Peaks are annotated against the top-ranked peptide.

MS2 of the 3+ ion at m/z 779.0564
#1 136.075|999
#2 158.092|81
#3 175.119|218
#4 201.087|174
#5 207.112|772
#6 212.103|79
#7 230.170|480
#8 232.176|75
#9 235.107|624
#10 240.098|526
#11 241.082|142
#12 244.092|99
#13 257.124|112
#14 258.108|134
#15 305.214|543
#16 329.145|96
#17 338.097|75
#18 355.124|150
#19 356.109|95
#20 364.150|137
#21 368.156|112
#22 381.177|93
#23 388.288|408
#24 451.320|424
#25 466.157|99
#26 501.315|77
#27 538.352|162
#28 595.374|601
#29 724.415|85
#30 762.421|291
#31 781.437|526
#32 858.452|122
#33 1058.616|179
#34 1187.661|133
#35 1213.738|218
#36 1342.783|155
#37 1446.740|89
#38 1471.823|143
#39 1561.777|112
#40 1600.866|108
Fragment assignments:
y1 +K(tmtpro): 451.320
y2 +S: 538.352
y3 +G: 595.374
y4 +E: 724.415
y5 +G: 781.437
y6 +K(tmtpro): 1213.738
y7 +E: 1342.783
y8 +E: 1471.823
y9 +E: 1600.866
y10^2 +D: 858.452
b2 +YA: 235.107
b3 +E: 364.150
a2: 207.112
internal AE: 201.087
internal EQ-H2O: 240.098
internal QD: 244.092
internal QQ: 257.124
internal EQ: 258.108
internal AEQ: 329.145
Imm-Y: 136.075
whole tag: 305.214
Candidate: YAEQQDEEEK(tmtpro)GEGSK(tmtpro)
Conf.: 99%
Other contenders: n/a
Bond coverage: 12 of 14
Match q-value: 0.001
Protein: ATP-dependent RNA helicase DHX29 (Dhx29, Q6PGC1)
Order not fixed by the main ion series: Y1-A2

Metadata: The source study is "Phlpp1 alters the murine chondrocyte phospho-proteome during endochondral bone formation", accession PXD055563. Material from Mus musculus was analysed. Experimental condition: material: chondrocytes; extract: total protein (unenriched); fraction: 07. For digestion, trypsin was used. Acquisition was done on Orbitrap Fusion Lumos.